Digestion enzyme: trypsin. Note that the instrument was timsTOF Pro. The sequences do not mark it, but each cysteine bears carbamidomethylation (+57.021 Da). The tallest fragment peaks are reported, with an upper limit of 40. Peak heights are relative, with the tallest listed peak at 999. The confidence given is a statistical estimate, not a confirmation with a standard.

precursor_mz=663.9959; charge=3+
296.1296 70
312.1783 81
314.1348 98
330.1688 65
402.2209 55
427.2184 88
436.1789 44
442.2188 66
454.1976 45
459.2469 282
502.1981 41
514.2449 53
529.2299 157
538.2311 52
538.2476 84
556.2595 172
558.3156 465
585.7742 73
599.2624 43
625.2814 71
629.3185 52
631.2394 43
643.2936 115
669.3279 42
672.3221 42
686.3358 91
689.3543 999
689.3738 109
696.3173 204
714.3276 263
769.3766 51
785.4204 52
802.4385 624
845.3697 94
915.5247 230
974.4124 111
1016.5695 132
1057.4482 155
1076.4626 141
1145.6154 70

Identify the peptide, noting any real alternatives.
  PSELETAMESLIMVFHR, firm, 99%

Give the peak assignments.
y2+ at 312.1783; y3+ at 459.2469; y4+ at 558.3156; y5+ at 689.3543; y6+ at 802.4385; y7+ at 915.5247; b3+ at 314.1348; b4+ at 427.2184; b5+ at 556.2595; y3-NH3+ at 442.2188; y5-NH3+ at 672.3221; y6-NH3+ at 785.4204; b5-H2O+ at 538.2476; b10-H2O+ at 1057.4482; internal-SEL at 330.1688